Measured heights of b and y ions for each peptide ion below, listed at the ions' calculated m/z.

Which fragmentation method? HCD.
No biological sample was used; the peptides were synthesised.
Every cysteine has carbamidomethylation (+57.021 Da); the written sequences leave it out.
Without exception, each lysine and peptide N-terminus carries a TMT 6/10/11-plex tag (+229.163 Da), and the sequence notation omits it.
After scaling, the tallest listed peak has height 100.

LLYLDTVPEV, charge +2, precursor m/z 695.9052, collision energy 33
247.13/6 <y2>
343.25/5 <b1>
344.18/100 <y3>
456.34/9 <b2>
619.40/17 <b3>
732.49/12 <b4>
847.51/26 <b5>
948.56/47 <b6>
1047.63/25 <b7>

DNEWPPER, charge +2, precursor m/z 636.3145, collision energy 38
175.12/78 <y1>
249.64/1 <y4^2>
304.16/2 <y2>
345.20/34 <b1>
401.21/9 <y3>
459.24/12 <b2>
464.22/4 <y7^2>
498.27/47 <y4>
588.28/100 <b3>
684.35/36 <y5>
774.36/61 <b4>
813.39/5 <y6>
871.41/5 <b5>
927.43/27 <y7>
1097.51/7 <b7>

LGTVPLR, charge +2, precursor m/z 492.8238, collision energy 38
175.12/89 <y1>
288.20/3 <y2>
343.25/16 <b1>
385.26/20 <y3>
400.28/12 <b2>
484.32/10 <y4>
501.32/70 <b3>
585.37/4 <y5>
600.39/100 <b4>
642.39/35 <y6>
697.44/6 <b5>
810.53/16 <b6>

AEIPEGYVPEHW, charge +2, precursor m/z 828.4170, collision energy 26
301.21/2 <b1>
342.16/35 <y2>
430.25/11 <b2>
471.20/3 <y3>
543.33/32 <b3>
568.25/69 <y4>
667.32/6 <y5>
726.37/23 <b11^2>
769.43/10 <b5>
826.45/14 <b6>
887.40/3 <y7>
989.51/43 <b7>
1088.58/100 <b8>
1113.50/8 <y9>
1226.58/2 <y10>
1314.68/25 <b10>
1355.63/1 <y11>

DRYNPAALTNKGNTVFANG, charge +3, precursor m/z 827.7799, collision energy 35
251.15/14 <b2^2>
345.20/73 <b1>
389.71/29 <b4^2>
438.23/29 <b5^2>
473.75/82 <b6^2>
501.30/8 <b2>
509.27/100 <b7^2>
565.81/45 <b8^2>
616.34/35 <b9^2>
664.36/12 <b3>
673.36/16 <b10^2>
778.40/31 <b4>
851.99/18 <b11^2>
880.50/14 <b12^2>
937.52/55 <b13^2>
946.49/16 <b6>
988.04/35 <b14^2>
1017.53/29 <b7>
1037.58/31 <b15^2>
1111.11/8 <b16^2>
1130.62/16 <b8>
1345.71/8 <b10>

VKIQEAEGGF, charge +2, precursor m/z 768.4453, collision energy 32
166.09/10 <y1>
223.11/6 <y2>
280.13/3 <y3>
329.24/10 <b1>
409.17/2 <y4>
480.21/1 <y5>
528.84/66 <b5^2>
564.36/51 <b6^2>
628.88/100 <b7^2>
657.40/49 <b8^2>
685.91/45 <b9^2>
686.50/5 <b2>
799.58/7 <b3>
927.64/7 <b4>
1056.68/9 <b5>
1127.72/6 <b6>
1207.65/8 <y9>
1256.76/3 <b7>
1313.78/1 <b8>
1370.80/1 <b9>

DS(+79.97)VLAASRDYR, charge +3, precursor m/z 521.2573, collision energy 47
175.12/32 <y1>
338.18/100 <y2>
345.20/17 <b1>
419.71/1 <y7^2>
453.21/5 <y3>
512.20/2 <b2>
611.26/2 <b3>
724.35/1 <b4>
795.39/2 <b5>
838.42/1 <y7>

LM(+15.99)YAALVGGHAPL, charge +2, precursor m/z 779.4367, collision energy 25
229.15/9 <y2>
300.19/3 <y3>
437.25/1 <y4>
551.29/2 <y6>
629.84/60 <b10^2>
665.36/100 <b11^2>
713.89/1 <b12^2>
795.43/2 <b5>
908.51/3 <b6>
1007.58/4 <b7>
1064.60/2 <b8>
1121.62/6 <b9>
1258.68/1 <b10>
1329.72/2 <b11>

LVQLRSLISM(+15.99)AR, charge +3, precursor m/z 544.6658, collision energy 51
175.12/82 <y1>
246.16/30 <y2>
297.16/2 <y5^2>
343.25/100 <b1>
420.29/28 <b5^2>
442.32/88 <b2>
463.80/22 <b6^2>
480.22/2 <y4>
520.34/19 <b7^2>
570.38/74 <b3>
576.89/8 <b8^2>
593.31/1 <y5>
620.40/7 <b9^2>
683.47/23 <b4>
926.60/3 <b6>
1039.68/5 <b7>
1239.80/1 <b9>

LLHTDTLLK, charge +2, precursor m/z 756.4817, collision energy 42
343.25/100 <b1>
376.28/48 <y1>
405.24/4 <b5^2>
455.76/2 <b6^2>
456.34/56 <b2>
489.36/26 <y2>
528.82/1 <y7^2>
593.40/19 <b3>
602.44/12 <y3>
694.44/5 <b4>
703.49/24 <y4>
809.47/24 <b5>
818.52/12 <y5>
910.52/8 <b6>
919.57/17 <y6>
1023.60/5 <b7>
1056.63/9 <y7>
1136.69/3 <b8>
1169.71/3 <y8>

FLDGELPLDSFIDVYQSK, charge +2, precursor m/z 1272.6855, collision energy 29
376.28/18 <y1>
377.24/22 <b1>
463.31/27 <y2>
490.32/19 <b2>
591.37/23 <y3>
605.35/100 <b3>
662.37/7 <b4>
754.43/37 <y4>
791.41/67 <b5>
820.94/1 <y12^2>
853.50/39 <y5>
904.50/95 <b6>
968.53/22 <y6>
970.51/4 <y15^2>
1001.55/4 <b7>
1081.61/8 <y7>
1114.63/9 <b8>
1228.68/6 <y8>
1229.66/51 <b9>
1315.71/46 <y9>
1316.69/58 <b10>
1430.74/7 <y10>
1463.76/4 <b11>
1543.82/2 <y11>
1576.85/4 <b12>
1640.87/34 <y12>
1691.87/9 <b13>
1753.96/5 <y13>
1790.94/4 <b14>
1940.02/9 <y15>

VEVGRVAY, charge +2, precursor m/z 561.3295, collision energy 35
182.08/75 <y1>
253.12/37 <y2>
329.24/40 <b1>
352.19/3 <y3>
385.74/100 <b5^2>
435.27/13 <b6^2>
458.28/61 <b2>
470.79/42 <b7^2>
508.29/6 <y4>
557.35/43 <b3>
565.31/14 <y5>
614.37/21 <b4>
664.38/37 <y6>
770.47/3 <b5>
793.42/42 <y7>

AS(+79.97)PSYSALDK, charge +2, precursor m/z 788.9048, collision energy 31
301.21/34 <b1>
376.28/100 <y1>
468.21/16 <b2>
491.30/19 <y2>
555.31/2 <y8^2>
604.39/13 <y3>
675.42/11 <y4>
762.46/17 <y5>
925.52/7 <y6>
1012.55/4 <y7>
1109.60/33 <y8>
1201.53/2 <b9>